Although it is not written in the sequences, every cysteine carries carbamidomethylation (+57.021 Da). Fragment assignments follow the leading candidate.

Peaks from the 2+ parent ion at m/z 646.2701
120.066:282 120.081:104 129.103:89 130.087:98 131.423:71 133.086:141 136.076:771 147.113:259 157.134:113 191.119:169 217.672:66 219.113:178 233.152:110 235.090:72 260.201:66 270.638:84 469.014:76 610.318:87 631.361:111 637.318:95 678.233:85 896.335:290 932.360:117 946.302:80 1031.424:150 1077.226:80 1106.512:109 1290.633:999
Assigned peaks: y1 120.066 | y2 233.152 | b2 219.113 | b7 896.335 | a2 191.119 | Imm-F 120.081 | Imm-Y 136.076
Rank 1: AFLDCCEYIT
ID confidence: likely

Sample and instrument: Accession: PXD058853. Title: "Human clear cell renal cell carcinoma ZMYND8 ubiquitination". In terms of species, the sample is from Homo sapiens. The study asks how the ubiquitin ligase adaptor SPOP modifies ZMYND8 in clear cell renal cell carcinoma and drives mTOR inhibitor resistance. For this dataset, tagged ZMYND8 was co-expressed with ubiquitin and SPOP in 293T cells and immunopurified (anti-HA or anti-Flag) to map ubiquitination sites. The sample: strain: HEK293T; material: cell lysate immunoprecipitate; genotype: overexpression of tagged ZMYND8, ubiquitin and SPOP. Proteins were proteolysed with trypsin. Note that the instrument was LTQ Orbitrap Elite. Fragments with a clear isotope pattern were recalculated as singly charged ions.